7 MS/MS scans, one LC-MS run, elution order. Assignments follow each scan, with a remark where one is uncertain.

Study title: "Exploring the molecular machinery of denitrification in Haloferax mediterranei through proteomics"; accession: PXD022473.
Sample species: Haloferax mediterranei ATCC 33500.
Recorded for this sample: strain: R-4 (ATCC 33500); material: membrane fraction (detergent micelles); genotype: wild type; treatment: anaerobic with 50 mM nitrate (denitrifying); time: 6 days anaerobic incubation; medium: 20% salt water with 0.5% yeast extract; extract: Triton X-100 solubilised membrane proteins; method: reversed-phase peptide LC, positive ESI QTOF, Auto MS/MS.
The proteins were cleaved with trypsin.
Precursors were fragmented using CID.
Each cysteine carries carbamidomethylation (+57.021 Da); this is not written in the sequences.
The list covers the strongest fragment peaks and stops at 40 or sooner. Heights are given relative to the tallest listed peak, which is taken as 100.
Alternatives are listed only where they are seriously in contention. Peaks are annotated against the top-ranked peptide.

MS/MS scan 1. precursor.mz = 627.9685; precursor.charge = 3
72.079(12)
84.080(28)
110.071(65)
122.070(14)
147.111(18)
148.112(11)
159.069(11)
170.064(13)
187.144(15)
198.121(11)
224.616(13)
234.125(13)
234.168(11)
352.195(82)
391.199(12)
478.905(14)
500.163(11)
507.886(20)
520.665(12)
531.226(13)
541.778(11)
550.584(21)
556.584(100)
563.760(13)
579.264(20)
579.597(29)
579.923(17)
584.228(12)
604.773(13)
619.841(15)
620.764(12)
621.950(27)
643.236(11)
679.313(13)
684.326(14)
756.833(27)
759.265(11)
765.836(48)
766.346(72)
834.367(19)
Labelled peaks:
m/z 147.111: y1 +K
m/z 684.326: y6
m/z 765.836: y14^2
m/z 834.367: y15^2 +H
m/z 556.584: y15^3
m/z 352.195: b3 +TLH
m/z 756.833: y14-H2O^2
m/z 187.144: a2
m/z 621.950: precursor-H2O^3
m/z 72.079: V immonium
m/z 84.080: K-NH3 immonium
m/z 110.071: H immonium
Shortlist:
1. TLHPEDGSPIIVEHGDK plus a potassium ion in place of a proton (+37.956 Da), site not determined (confidence 0.40)

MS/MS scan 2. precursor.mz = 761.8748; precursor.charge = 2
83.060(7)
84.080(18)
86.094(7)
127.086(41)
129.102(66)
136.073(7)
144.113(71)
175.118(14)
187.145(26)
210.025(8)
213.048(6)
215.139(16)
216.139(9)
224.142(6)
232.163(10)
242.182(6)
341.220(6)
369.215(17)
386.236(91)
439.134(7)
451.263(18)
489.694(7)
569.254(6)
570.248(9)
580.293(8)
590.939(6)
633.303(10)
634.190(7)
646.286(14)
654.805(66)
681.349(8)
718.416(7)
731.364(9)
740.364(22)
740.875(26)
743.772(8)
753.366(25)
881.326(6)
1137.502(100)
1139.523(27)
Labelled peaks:
m/z 175.118: y1 +R
m/z 451.263: y3 +IY
m/z 681.349: y5 +TE
m/z 1137.502: y9
m/z 569.254: y9^2
m/z 654.805: y10^2 +K[Carbamyl]
m/z 215.139: b2 +TL
m/z 386.236: b3 +K[Carbamyl]
m/z 646.286: y10-NH3^2
m/z 369.215: b3-NH3
m/z 187.145: a2
m/z 753.366: precursor-NH3^2
m/z 86.094: L/I immonium
m/z 136.073: Y immonium
Shortlist:
1. TLK[Carbamyl]PDEDTEIYR (confidence 0.40)

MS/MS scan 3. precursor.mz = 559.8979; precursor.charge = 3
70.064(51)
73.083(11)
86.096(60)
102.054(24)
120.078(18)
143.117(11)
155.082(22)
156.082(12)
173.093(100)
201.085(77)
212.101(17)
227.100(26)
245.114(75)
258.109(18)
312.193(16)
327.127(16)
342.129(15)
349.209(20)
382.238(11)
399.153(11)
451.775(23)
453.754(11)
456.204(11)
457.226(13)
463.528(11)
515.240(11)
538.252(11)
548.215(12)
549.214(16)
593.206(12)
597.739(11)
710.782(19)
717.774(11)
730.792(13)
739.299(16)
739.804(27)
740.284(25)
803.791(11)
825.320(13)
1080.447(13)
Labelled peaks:
m/z 245.114: y2 +PE
m/z 456.204: y4 +PN
m/z 593.206: y5 +D[Cation:Na]
m/z 740.284: y6 +F
m/z 201.085: b2 +AE
m/z 258.109: b3 +G
m/z 825.320: b8
m/z 227.100: y2-H2O
m/z 342.129: y3-NH3
m/z 173.093: a2
m/z 155.082: int. GP
m/z 212.101: int. PN
m/z 70.064: P immonium
m/z 86.096: L/I immonium
m/z 102.054: E immonium
m/z 120.078: F immonium
Shortlist:
1. AEGPEDPEIFDPNPE and a sodium ion in place of a proton (+21.982 Da), position not fixed by the fragments (confidence 0.90)

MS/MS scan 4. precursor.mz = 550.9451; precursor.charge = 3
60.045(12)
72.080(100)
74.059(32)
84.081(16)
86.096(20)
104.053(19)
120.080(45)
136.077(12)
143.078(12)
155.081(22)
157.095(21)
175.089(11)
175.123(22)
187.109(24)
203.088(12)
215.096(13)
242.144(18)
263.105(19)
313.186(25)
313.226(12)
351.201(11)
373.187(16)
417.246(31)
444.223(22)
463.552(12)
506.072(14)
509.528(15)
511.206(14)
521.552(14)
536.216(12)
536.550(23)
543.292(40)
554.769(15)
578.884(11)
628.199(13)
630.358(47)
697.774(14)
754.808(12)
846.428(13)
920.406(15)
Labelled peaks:
m/z 417.246: y3 +LER
m/z 630.358: y6 +GGV
m/z 846.428: y8 +DT
m/z 554.769: y10^2 +FD
m/z 203.088: b2 +MA
m/z 444.223: b5 +AGL
m/z 543.292: b6 +V
m/z 920.406: b9 +FDD
m/z 175.089: a2
m/z 157.095: int. GV
m/z 313.186: int. AAGL
m/z 72.080: V immonium
m/z 74.059: T immonium
m/z 86.096: L/I immonium
m/z 104.053: M immonium
m/z 120.080: F immonium
Shortlist:
1. MAAGLVFDDTGGVLER (confidence 0.85)
Precursor error: +3.1 ppm
Explained intensity: 56%
Order not fixed by the main ion series: M1-A2, A3-L5, F7-D8, G11-V13, L14-R16

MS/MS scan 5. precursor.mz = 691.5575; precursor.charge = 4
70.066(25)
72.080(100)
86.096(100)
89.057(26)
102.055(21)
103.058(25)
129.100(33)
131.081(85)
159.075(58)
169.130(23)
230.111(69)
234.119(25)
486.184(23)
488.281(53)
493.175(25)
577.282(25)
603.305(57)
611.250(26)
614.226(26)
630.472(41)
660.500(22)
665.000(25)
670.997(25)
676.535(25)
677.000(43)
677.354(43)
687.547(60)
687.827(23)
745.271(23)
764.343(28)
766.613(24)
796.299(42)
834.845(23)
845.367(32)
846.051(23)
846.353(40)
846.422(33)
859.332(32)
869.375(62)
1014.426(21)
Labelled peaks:
m/z 488.281: y4
m/z 603.305: y5 +D
m/z 846.422: y7 +DK
m/z 845.367: y22^3
m/z 159.075: b2 +SA
m/z 230.111: b3 +A
m/z 131.081: a2
m/z 72.080: V immonium
m/z 86.096: L/I immonium
m/z 102.055: E immonium
Shortlist:
1. SAAMDELVDEGAFDEVLSDKDAIER + a calcium ion in place of two protons (+37.947 Da) (site open) (confidence 0.40)

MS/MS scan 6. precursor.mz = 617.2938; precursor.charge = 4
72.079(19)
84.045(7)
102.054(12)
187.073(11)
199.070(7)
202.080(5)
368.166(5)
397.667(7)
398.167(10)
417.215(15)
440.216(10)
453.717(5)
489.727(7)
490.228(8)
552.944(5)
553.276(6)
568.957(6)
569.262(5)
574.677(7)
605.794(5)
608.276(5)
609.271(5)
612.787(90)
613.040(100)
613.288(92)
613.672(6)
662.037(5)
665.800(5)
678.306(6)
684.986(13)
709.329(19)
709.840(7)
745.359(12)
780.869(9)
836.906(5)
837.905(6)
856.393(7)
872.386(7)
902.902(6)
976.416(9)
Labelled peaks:
m/z 417.215: y4
m/z 609.271: y11^2
m/z 709.329: y13^2 +SL
m/z 836.906: y16^2 +LAA
m/z 102.054: a1
m/z 612.787: precursor-H2O^4
m/z 72.079: V immonium
m/z 84.045: E-H2O immonium
m/z 613.040: precursor-H2O^4 isotope
m/z 613.288: precursor-H2O^4 2nd isotope
Shortlist:
1. EGVELVELAASLDRDEEGVGQGR with a calcium ion in place of two protons (+37.947 Da) (unlocalised) (confidence 0.40)

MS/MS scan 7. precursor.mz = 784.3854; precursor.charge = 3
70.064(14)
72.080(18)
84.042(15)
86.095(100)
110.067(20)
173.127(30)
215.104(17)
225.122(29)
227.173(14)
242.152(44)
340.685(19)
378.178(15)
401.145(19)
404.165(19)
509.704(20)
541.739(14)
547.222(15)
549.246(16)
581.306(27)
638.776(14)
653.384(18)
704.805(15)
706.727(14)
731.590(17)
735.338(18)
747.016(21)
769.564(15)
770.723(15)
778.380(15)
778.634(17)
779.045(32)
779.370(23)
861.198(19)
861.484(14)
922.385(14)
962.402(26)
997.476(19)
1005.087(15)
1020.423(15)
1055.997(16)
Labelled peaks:
m/z 861.484: y7
m/z 242.152: b2 +IQ
m/z 225.122: b2-NH3
m/z 778.380: precursor-H2O^3
m/z 72.080: V immonium
m/z 86.095: L/I immonium
Shortlist:
1. IQTDADVHGDTISVNLQALFR with a calcium ion in place of two protons (+37.947 Da); the site is not settled (confidence 0.35)